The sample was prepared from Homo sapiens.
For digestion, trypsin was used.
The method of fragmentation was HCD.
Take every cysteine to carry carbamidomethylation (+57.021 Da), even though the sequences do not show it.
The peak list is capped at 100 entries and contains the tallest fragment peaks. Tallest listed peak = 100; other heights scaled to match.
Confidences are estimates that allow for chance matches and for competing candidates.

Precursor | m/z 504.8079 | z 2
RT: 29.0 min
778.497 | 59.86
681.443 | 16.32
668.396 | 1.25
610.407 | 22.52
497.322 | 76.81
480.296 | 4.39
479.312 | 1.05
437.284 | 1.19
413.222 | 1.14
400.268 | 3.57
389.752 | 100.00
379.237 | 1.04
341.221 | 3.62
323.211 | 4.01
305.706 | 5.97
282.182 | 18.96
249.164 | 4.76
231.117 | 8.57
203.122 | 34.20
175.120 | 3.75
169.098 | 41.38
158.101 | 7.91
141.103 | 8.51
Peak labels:
* 175.120 = y1
* 400.268 = y3
* 497.322 = y4
* 249.164 = y4^2
* 610.407 = y5
* 305.706 = y5^2
* 681.443 = y6
* 778.497 = y7
* 389.752 = y7^2
* 231.117 = b2
* 479.312 = y4-18
* 480.296 = y4-17
* 203.122 = a2
* 141.103 = int. PA-28
* 169.098 = int. PA
* 282.182 = int. PAL
* 323.211 = int. PPK
* 379.237 = int. PALP
Assignment: MVPALPPKR
ID confidence: almost certain, 99%
Modifications: none
Theoretical neutral mass: 1007.5950 Da
Protein: Sorting nexin-8 (SNX8, Q9Y5X2)
Taxon: Homo sapiens
Stretches of unproven order: M1-V2, P7-K8